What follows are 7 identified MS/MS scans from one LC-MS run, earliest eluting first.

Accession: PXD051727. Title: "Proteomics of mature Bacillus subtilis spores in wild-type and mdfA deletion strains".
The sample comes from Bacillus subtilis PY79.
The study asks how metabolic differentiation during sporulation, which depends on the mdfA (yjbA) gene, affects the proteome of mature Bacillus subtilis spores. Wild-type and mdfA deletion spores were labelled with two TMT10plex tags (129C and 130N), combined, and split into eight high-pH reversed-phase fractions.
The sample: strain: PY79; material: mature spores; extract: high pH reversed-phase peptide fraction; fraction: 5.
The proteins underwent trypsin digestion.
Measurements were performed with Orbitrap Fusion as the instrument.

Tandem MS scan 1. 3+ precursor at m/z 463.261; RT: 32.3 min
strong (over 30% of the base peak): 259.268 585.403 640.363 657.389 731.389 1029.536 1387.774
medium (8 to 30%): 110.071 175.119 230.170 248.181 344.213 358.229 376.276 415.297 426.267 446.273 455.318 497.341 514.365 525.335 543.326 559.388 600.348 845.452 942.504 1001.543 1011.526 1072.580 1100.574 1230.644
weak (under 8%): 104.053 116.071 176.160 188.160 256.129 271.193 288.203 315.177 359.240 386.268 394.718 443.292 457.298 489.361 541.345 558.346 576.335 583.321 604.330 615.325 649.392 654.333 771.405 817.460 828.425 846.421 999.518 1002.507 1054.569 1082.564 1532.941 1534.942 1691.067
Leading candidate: [TMT6plex]-RGVDMGPSAIR, probability 99%
Fragment ions: [(657.389, "b4"), (1029.536, "b8"), (640.363, "b4-NH3"), (1387.774, "parent"), (731.389, "y7"), (845.452, "b6"), (543.326, "y5"), (600.348, "y6"), (175.119, "y1"), (230.170, "whole tag"), (1011.526, "b8-H2O"), (446.273, "y4"), (1001.543, "a8"), (1072.580, "a9"), (514.365, "a3"), (942.504, "b7"), (1100.574, "b9"), (426.267, "b2-NH3"), (525.335, "b3-NH3"), (415.297, "a2"), (443.292, "b2"), (828.425, "b6-NH3"), (386.268, "b1"), (359.240, "y3"), (104.053, "imm M"), (1002.507, "y10"), (817.460, "a6"), (1082.564, "b9-H2O"), (771.405, "b5-NH3"), (846.421, "y8"), (583.321, "y6-NH3"), (394.718, "b5^2"), (256.129, "internal PSA"), (288.203, "y2")]

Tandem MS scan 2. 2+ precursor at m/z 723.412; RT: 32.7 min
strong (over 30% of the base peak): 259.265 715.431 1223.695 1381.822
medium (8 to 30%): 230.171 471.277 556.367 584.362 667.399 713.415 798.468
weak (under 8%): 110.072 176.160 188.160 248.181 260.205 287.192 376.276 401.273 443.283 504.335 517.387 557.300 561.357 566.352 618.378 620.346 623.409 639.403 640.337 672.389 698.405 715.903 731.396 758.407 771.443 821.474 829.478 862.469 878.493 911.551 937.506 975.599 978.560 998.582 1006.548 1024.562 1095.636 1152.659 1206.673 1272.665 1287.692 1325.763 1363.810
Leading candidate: [TMT6plex]-GPSIM[Oxidation]PGGQK[TMT6plex], probability 99%
Fragment ions: [(715.431, "y5"), (556.367, "a4"), (230.171, "whole tag"), (798.468, "y6-CH4SO"), (584.362, "b4"), (667.399, "b5-CH4SO"), (471.277, "b3"), (376.276, "y1"), (1095.636, "y9-CH4SO"), (287.192, "b1"), (443.283, "a3"), (911.551, "y7-CH4SO"), (561.357, "y3"), (618.378, "y4"), (731.396, "b5"), (1006.548, "b9-CH4SO"), (504.335, "y2"), (998.582, "y8-CH4SO"), (878.493, "b8-CH4SO"), (821.474, "b7-CH4SO"), (698.405, "y5-NH3"), (862.469, "y6"), (566.352, "b4-H2O")]

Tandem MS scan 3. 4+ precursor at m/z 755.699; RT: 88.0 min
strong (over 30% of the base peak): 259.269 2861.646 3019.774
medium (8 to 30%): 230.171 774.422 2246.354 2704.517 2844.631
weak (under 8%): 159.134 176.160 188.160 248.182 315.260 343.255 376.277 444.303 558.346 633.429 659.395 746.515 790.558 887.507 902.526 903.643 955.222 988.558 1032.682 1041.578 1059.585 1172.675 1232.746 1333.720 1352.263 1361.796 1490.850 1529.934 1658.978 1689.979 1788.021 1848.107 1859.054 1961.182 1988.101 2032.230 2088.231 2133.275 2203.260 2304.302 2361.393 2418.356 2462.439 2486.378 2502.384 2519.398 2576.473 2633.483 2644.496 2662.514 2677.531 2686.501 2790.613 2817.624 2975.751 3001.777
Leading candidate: [TMT6plex]-LTNTDITALK[TMT6plex]EEAEELGK[TMT6plex]K[TMT6plex], probability 99%
Fragment ions: [(3019.774, "parent"), (230.171, "whole tag"), (774.422, "b5"), (2246.354, "y14"), (2133.275, "y13"), (2677.531, "y18"), (2032.230, "y12"), (1848.107, "y10"), (1961.182, "y11"), (790.558, "y3"), (903.643, "y4"), (315.260, "a1"), (1490.850, "y9"), (376.277, "y1"), (2576.473, "y17"), (343.255, "b1"), (1032.682, "y5"), (1059.585, "b8"), (887.507, "b6"), (988.558, "b7"), (1788.021, "b12"), (2462.439, "y16"), (1529.934, "b10"), (1361.796, "y8"), (1988.101, "b14"), (2644.496, "b18"), (1658.978, "b11"), (558.346, "b3"), (1172.675, "b9"), (1859.054, "b13"), (444.303, "b2"), (2361.393, "y15"), (659.395, "b4"), (1041.578, "b8-H2O")]

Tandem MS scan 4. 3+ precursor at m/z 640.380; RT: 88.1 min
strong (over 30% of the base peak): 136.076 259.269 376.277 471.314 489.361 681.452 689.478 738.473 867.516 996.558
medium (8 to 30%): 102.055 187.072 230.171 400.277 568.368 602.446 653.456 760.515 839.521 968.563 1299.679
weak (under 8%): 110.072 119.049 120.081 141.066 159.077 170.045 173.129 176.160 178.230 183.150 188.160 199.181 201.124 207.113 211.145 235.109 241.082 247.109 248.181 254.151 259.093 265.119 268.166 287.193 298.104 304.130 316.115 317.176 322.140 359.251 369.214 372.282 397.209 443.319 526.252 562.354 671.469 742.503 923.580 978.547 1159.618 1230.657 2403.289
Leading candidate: [TMT6plex]-GLAPLGEEYASILK[TMT6plex], probability 99%
Fragment ions: [(489.361, "y2"), (471.314, "b3"), (996.558, "b8"), (376.277, "y1"), (136.076, "imm Y"), (738.473, "b6"), (867.516, "b7"), (681.452, "b5"), (689.478, "y4"), (568.368, "b4"), (230.171, "whole tag"), (760.515, "y5"), (602.446, "y3"), (400.277, "b2"), (187.072, "internal GE"), (968.563, "a8"), (102.055, "imm E"), (653.456, "a5"), (1299.679, "b11-H2O"), (839.521, "a7"), (304.130, "internal YAS-H2O"), (316.115, "internal GEE"), (923.580, "y6"), (372.282, "a2"), (526.252, "internal PLGEE"), (443.319, "a3"), (159.077, "internal AS"), (259.093, "internal EE"), (397.209, "internal PLGE"), (1159.618, "b9"), (173.129, "internal SI-CO"), (287.193, "b1"), (742.503, "y5-H2O"), (241.082, "internal EE-H2O"), (298.104, "internal GEE-H2O"), (978.547, "b8-H2O"), (268.166, "internal PLG"), (207.113, "internal YA-CO"), (183.150, "internal PL-CO"), (235.109, "internal YA"), (1230.657, "b10"), (671.469, "y4-H2O"), (141.066, "internal AS-H2O"), (201.124, "internal SI"), (211.145, "internal PL"), (322.140, "internal YAS"), (359.251, "y1-NH3")]

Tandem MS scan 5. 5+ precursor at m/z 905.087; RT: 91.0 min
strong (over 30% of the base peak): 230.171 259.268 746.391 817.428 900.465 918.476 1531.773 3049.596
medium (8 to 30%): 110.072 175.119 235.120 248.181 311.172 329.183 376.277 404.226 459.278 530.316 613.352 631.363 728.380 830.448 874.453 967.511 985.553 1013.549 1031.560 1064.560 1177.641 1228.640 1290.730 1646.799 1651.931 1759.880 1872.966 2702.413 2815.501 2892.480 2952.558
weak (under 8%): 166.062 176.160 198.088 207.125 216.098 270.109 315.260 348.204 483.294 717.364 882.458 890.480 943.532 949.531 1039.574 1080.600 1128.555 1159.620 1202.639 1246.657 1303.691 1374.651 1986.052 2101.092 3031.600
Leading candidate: [TMT6plex]-AGTATDATIQSLLPHLEK[TMT6plex]DDILIDGGNTYYK[TMT6plex]DTQR, probability 99%
Fragment ions: [(918.476, "b8"), (746.391, "b6"), (900.465, "b8-H2O"), (1531.773, "y11"), (817.428, "b7"), (3049.596, "y22"), (230.171, "whole tag"), (404.226, "y3"), (235.120, "internal PH"), (530.316, "b4"), (631.363, "b5"), (1031.560, "b9"), (1013.549, "b9-H2O"), (2815.501, "y20"), (459.278, "b3"), (728.380, "b6-H2O"), (1646.799, "y12"), (613.352, "b5-H2O"), (2702.413, "y19"), (2952.558, "y21"), (1228.640, "b11-H2O"), (110.072, "imm H"), (329.183, "internal IQS"), (311.172, "internal IQS-H2O"), (175.119, "y1"), (1872.966, "y14"), (1759.880, "y13"), (717.364, "internal EK[TMT6plex]DD"), (890.480, "a8"), (1986.052, "y15"), (1202.639, "y7"), (1159.620, "b10"), (3031.600, "y22-H2O"), (1039.574, "y6"), (1246.657, "b11"), (198.088, "internal QS-H2O"), (207.125, "internal PH-CO"), (216.098, "internal QS"), (1303.691, "y8"), (949.531, "internal PHLEK[TMT6plex]D"), (2101.092, "y16"), (348.204, "internal LPH")]

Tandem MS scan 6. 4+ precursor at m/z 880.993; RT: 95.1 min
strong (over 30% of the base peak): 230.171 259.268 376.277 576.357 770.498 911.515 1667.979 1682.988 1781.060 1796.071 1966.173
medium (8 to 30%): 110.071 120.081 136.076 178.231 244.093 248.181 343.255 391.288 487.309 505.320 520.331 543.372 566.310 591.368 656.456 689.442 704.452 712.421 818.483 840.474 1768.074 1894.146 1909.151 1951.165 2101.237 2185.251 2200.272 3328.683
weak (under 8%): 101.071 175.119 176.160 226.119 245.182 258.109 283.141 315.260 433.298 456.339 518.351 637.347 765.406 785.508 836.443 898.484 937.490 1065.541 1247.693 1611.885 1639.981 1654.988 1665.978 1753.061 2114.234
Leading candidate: [TMT6plex]-IISINPSNK[TMT6plex]EEIIGYASTADQELAEK[TMT6plex], probability 90%
Fragment ions: [(230.171, "whole tag"), (376.277, "y1"), (576.357, "y3"), (770.498, "b5"), (136.076, "imm Y"), (689.442, "y4"), (505.320, "y2"), (487.309, "y2-H2O"), (343.255, "b1"), (656.456, "b4"), (543.372, "b3"), (818.483, "y5"), (456.339, "b2"), (101.071, "imm Q"), (315.260, "a1")]

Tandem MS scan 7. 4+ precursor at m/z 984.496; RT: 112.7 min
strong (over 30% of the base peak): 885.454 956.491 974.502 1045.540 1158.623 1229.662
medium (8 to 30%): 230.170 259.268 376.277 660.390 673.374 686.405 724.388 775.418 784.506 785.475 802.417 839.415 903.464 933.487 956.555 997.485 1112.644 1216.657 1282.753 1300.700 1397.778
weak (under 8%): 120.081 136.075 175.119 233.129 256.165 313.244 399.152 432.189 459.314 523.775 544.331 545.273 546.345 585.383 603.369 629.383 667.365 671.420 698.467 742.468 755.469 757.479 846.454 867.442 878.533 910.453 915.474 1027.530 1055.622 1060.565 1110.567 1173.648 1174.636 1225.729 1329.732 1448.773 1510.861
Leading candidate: [TMT6plex]-VGSAEETAALAAFLASEEASYITGQQISADGGSM[Oxidation]K[TMT6plex], probability 90%
Fragment ions: [(1045.540, "b9"), (956.491, "b8-H2O"), (1158.623, "b10"), (974.502, "b8"), (1229.662, "b11"), (885.454, "b7-H2O"), (1300.700, "b12"), (903.464, "b7"), (933.487, "y8-CH4SO"), (997.485, "y8"), (230.170, "whole tag"), (660.390, "y5-CH4SO"), (802.417, "b6"), (775.418, "y6-CH4SO"), (376.277, "y1"), (673.374, "b5"), (724.388, "y5"), (839.415, "y6"), (846.454, "y7-CH4SO"), (120.081, "imm F"), (544.331, "b4"), (1110.567, "y9"), (136.075, "imm Y"), (910.453, "y7"), (1027.530, "b9-H2O"), (546.345, "y3-CH4SO"), (459.314, "y2-CH4SO"), (1174.636, "y10-CH4SO"), (603.369, "y4-CH4SO"), (667.365, "y4"), (256.165, "internal AAL")]